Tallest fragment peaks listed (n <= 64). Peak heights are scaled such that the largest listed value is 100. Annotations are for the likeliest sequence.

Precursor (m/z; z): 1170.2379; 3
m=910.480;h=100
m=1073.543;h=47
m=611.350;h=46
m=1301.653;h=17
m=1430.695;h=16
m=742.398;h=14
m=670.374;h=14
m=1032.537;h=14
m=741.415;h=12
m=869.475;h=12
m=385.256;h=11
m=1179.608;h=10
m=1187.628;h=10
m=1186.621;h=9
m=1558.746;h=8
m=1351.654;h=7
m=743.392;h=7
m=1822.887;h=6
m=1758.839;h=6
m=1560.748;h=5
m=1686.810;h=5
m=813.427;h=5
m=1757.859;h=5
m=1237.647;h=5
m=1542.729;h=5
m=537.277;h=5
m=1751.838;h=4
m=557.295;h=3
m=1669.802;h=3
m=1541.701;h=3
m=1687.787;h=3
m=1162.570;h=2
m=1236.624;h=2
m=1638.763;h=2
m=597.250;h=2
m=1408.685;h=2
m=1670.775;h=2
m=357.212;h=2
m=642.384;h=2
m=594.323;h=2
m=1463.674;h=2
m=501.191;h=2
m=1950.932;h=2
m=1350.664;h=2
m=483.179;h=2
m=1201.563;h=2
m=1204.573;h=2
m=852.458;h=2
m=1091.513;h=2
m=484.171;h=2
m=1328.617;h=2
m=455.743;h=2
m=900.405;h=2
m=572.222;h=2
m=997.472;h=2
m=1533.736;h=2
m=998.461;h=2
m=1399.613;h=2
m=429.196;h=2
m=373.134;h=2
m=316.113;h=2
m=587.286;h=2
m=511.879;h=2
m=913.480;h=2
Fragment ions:
internal-DEA: 316.113
b3: 357.212
internal-QED: 373.134
y3: 385.256
internal-LDEA: 429.196
y8²⁺: 455.743
internal-QQED: 501.191
y9²⁺: 537.277
b5: 557.295
y5-NH3: 594.323
y5: 611.350
a6: 642.384
b6: 670.374
b7: 741.415
y6: 742.398
y7: 813.427
b8-NH3: 852.458
b8: 869.475
y8: 910.480
b9: 1032.537
y9: 1073.543
b10-NH3: 1162.570
b10: 1179.608
y10: 1186.621
y10 M+1: 1187.628
b11: 1236.624
y11: 1301.653
b12: 1351.654
b13: 1408.685
y12: 1430.695
y13: 1558.746
b15: 1638.763
y14-NH3: 1669.802
y14: 1686.810
b16: 1751.838
y15: 1757.859
b17: 1822.887
b18: 1950.932
Peptide candidates:
* KLDEALAQYFGN[Deamidated]GTELAQQEDIYPAMPEPIR - near certain, 99%
PTMs: deamidation on N12
Molecular formula: C156H238N38O52S
Error: +1.4 ppm
Protein match: DNA topoisomerase 3-alpha (TOP3A, Q13472)
Residues: 626-656
Species: Homo sapiens
Precursor neutral mass: 3507.692 Da
Order not fixed by the main ion series: K1-D3, E4-A5, T14-E15, P27-E28, P29-R31

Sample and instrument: The analysed material came from Homo sapiens. Sample details: method: label-free. The digest was prepared with trypsin. Method used for fragmentation: HCD.